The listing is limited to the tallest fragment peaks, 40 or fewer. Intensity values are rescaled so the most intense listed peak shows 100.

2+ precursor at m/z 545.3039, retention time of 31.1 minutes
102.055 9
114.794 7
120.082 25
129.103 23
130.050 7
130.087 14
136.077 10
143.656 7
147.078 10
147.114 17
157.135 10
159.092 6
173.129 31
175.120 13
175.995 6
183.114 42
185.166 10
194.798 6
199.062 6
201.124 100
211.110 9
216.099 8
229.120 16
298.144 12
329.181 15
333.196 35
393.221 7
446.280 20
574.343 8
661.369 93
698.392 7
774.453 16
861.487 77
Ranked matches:
1. EVSLSQLWK [high]
Monoisotopic mass: 1088.5866 Da
Error: +6.1 ppm
Cleavages seen: 7 of 8
Protein match: Indole-3-glycerol phosphate synthase (trpC, A0A8S0WGQ3)
Order not shown by the fragments: E1-V2
Labelled peaks:
201.12  a2
661.37  y5
861.49  y7
333.20  y2
129.10  y1-H2O
446.28  y3
147.11  y1
229.12  b2
774.45  y6
329.18  internal LSQ
130.09  y1-NH3
298.14  b3-H2O
102.06  a1
211.11  b2-H2O
574.34  y4
216.10  internal SQ
159.09  W immonium

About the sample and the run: Source organism: Acididesulfobacillus acetoxydans. The sample: strain: DSM 29876; material: cells; medium: anoxic basal medium with glycerol and yeast extract; time: mid-exponential phase; treatment: nitrate as electron acceptor (20 mM nitrate). Protein digestion was performed with trypsin. Measured on Orbitrap Exploris 480 (HCD).